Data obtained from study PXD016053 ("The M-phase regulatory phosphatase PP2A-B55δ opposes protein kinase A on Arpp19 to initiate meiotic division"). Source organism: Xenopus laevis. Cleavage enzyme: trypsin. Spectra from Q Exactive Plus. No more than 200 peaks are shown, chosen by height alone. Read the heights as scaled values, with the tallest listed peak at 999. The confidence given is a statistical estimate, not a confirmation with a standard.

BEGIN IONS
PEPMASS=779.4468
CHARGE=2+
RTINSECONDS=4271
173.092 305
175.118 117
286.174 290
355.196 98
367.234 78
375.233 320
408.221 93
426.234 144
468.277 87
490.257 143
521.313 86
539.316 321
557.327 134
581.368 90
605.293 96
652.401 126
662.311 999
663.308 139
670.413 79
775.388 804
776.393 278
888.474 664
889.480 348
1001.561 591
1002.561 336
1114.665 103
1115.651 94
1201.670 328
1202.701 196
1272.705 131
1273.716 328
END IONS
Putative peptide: TAIASLLILGDDLSR 0.99
Modified residues: none
Theoretical neutral mass: 1556.8774 Da
Share of listed intensity explained: 82%
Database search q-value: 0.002
Observed mass: 1556.879 Da
Termini: one end was not made by the enzyme
Peak annotations: b2 (173.092) | y1 (175.118) | b3 (286.174) | y3 (375.233) | b5-H2O (426.234) | y4 (490.257) | b6-H2O (539.316) | b6 (557.327) | y5 (605.293) | b7-H2O (652.401) | y6 (662.311) | b7 (670.413) | y7 (775.388) | y7 isotope (776.393) | y8 (888.474) | y8 isotope (889.480) | y9 (1001.561) | y9 isotope (1002.561) | y11 (1201.670) | y12 (1272.705)